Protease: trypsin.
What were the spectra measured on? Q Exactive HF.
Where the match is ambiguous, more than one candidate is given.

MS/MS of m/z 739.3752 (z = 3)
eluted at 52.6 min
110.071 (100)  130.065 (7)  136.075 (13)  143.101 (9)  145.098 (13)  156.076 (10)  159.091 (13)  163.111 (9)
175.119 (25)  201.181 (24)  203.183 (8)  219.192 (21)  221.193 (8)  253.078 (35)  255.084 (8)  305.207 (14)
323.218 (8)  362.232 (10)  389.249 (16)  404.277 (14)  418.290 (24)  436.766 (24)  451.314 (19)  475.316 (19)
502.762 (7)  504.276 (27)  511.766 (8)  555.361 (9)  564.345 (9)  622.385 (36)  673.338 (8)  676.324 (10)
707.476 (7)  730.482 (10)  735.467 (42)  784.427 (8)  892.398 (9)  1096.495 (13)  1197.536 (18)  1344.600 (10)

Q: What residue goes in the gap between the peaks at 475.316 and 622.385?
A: They sit 147.069 apart, and that matches phenylalanine (F) (residue mass 147.068).

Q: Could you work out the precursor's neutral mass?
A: 2215.104 Da, i.e. (m/z − 1.00728) × 3.

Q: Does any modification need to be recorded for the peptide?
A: Yes, the peptide is modified: an iTRAQ 8-plex tag on the N-terminus and deamidation on N13.

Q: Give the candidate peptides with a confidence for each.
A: [+304.2054]-GIFLHFTGFSEGN[+0.9840]DITR - firm, 98%

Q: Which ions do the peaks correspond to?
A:
y1: 175.119
y3: 389.249
y4: 504.276
y6: 676.324
y8: 892.398
y10: 1096.495
y11: 1197.536
y12: 1344.600
b1: 362.232
b2: 475.316
b3: 622.385
b4: 735.467
b5²⁺: 436.766
a4: 707.476
H immonium: 110.071

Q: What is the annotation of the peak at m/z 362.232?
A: m/z 362.232 is labelled b1, which refers to the first residue (G), charge 1+.

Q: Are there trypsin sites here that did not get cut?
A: No, none.

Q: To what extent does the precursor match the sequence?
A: theoretical_mz=739.3812; error=-8.1 ppm.